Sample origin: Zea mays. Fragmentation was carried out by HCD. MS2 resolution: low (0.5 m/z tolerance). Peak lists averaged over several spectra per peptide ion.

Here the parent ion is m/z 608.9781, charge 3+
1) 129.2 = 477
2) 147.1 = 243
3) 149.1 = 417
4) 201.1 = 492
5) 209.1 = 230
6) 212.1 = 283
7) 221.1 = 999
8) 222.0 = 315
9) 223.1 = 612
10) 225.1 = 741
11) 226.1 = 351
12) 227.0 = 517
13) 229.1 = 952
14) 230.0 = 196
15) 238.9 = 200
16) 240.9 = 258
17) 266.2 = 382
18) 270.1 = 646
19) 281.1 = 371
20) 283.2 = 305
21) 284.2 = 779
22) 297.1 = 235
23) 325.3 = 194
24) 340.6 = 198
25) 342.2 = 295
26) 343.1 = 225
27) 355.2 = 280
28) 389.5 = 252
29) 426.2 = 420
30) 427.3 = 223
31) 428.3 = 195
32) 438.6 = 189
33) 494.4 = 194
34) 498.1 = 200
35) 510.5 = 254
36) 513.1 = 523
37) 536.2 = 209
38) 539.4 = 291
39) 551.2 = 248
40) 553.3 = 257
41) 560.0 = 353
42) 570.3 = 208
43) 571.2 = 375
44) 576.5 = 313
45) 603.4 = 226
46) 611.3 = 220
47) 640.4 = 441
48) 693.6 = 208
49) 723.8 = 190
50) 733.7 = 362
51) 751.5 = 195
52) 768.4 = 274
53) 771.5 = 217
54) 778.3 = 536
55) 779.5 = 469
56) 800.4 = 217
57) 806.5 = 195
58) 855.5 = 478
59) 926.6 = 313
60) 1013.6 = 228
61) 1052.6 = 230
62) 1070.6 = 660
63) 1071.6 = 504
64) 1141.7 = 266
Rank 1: IDLNNNAGSASQTLAAHK 0.99
Chemical formula: C75H125N25O28 | Matched intensity: 41% | Bond coverage: 15 of 17 | Order not fixed by the main ion series: I1-D2
Identified fragments:
147.1 → y_1
284.2 → y_2
355.2 → y_3
426.2 → y_4
539.4 → y_5
640.4 → y_6
768.4 → y_7
855.5 → y_8
926.6 → y_9
1013.6 → y_10
1070.6 → y_11
536.2 → y_11++
1141.7 → y_12
571.2 → y_12++
229.1 → b_2
342.2 → b_3
570.3 → b_5
771.5 → b_16++
129.2 → y_1-H2O
266.2 → y_2-H2O
751.5 → y_7-NH3
553.3 → b_5-NH3
201.1 → a_2
1071.6 → y_11 iso1